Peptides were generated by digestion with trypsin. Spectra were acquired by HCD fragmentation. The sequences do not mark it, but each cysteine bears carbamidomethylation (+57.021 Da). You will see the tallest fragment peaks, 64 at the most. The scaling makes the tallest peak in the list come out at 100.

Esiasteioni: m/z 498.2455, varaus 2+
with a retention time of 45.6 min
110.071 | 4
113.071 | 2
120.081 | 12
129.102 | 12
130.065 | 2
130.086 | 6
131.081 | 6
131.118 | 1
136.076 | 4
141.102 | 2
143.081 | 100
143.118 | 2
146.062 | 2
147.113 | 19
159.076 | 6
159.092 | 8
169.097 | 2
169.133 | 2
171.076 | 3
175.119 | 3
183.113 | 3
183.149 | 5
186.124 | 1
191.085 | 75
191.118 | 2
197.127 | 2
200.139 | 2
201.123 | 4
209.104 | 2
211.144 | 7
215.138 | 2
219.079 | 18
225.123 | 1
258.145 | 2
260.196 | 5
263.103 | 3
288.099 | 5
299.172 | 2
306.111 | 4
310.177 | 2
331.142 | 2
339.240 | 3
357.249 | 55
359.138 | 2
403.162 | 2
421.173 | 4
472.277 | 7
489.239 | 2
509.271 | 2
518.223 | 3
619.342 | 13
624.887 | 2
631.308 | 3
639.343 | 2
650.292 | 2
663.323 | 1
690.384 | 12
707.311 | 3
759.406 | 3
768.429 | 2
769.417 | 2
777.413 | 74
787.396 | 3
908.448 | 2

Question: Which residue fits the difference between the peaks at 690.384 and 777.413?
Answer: Gap: 87.029 | Match: serine (S) | Residue mass: 87.032

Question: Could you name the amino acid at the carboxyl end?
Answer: That is lysine (K).

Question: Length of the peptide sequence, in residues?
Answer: Residues: 9.

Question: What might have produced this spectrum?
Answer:
#1 SMSAFDPLK (0.99)

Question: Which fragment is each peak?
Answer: 120.08 immonium F, 129.10 y1-H2O, 130.09 y1-NH3, 131.08 SA-CO internal, 147.11 y1, 159.08 SA internal, 183.15 PL-CO internal, 191.09 a2, 211.14 PL internal, 219.08 b2, 260.20 y2, 263.10 FD internal, 288.10 b3-H2O, 306.11 b3, 310.18 y5 2+, 339.24 y3-H2O, 357.25 y3, 359.14 b4-H2O, 421.17 SAFD internal, 472.28 y4, 489.24 precursor-H2O 2+, 619.34 y5, 690.38 y6, 759.41 y7-H2O, 777.41 y7, 908.45 y8

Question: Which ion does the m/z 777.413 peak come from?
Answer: At m/z 777.413: y7, corresponding to the last 7 residues (SAFDPLK), charge 1+.